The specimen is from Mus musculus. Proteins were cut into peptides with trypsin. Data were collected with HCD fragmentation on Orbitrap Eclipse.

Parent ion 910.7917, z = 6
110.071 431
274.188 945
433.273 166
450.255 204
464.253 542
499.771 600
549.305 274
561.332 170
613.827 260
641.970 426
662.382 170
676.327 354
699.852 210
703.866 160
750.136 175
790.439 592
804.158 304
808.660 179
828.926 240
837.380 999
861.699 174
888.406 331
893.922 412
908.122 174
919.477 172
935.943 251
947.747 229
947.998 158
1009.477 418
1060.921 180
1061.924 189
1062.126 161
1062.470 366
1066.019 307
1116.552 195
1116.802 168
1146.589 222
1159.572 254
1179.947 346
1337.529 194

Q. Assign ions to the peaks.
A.
- 274.19: y2
- 676.33: y6
- 888.41: y8
- 1062.47: y10
- 1337.53: y12
- 935.94: y14^2
- 1009.48: y15^2
- 1066.02: y16^2
- 1146.59: y25^3
- 433.27: b1
- 561.33: b2
- 662.38: b3
- 790.44: b4
- 464.25: b5^2
- 499.77: b6^2
- 549.31: b7^2
- 613.83: b8^2
- 699.85: b10^2
- 837.38: b12^2
- 893.92: b13^2
- 641.97: b14^3
- 110.07: Imm-H

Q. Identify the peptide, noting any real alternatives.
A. (+304.21)-QQTQHAVEGDC(+57.02)DIHVLK(+304.21)QDGQFSVLFTK(+304.21)C(+57.02)DSSPDSAEDVR, almost certain, 99%